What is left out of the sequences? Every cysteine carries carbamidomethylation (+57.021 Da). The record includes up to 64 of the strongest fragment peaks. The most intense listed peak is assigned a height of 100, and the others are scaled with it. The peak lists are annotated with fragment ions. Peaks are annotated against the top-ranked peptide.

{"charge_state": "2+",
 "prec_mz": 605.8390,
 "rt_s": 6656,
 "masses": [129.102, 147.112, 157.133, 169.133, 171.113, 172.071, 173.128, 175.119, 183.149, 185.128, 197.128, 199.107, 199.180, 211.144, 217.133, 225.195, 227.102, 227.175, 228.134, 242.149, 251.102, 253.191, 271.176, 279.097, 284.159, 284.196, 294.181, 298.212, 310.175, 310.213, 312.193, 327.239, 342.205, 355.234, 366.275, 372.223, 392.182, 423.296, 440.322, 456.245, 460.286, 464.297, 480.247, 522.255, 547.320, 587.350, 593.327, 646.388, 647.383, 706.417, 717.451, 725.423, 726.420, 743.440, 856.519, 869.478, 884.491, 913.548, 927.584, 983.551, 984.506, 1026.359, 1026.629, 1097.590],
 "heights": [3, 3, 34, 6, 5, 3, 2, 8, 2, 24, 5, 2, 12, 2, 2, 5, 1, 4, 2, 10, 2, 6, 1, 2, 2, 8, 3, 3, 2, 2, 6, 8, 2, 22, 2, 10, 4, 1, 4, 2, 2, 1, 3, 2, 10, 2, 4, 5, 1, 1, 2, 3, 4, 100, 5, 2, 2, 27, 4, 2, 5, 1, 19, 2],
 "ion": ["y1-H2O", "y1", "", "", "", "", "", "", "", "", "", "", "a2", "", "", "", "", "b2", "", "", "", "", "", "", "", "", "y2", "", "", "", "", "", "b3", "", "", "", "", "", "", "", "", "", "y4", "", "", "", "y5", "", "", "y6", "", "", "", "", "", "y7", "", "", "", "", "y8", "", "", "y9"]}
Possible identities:
* IIDYIIGEFK | 90%
Monoisotopic mass: 1209.6645 Da
Mass error: -0.9 ppm
Share of listed intensity explained: 10%
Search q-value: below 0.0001
Protein match: Chaperone protein DnaK (dnaK, O33522)
Position in protein: 237-246
Neutral mass: 1209.663 Da
Residues the ladder does not order: G7-E8

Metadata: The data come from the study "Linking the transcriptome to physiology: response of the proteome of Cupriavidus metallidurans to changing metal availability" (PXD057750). Organism: Cupriavidus metallidurans CH34. Cleaved with trypsin. Fragmentation: HCD; instrument: Orbitrap Exploris 480.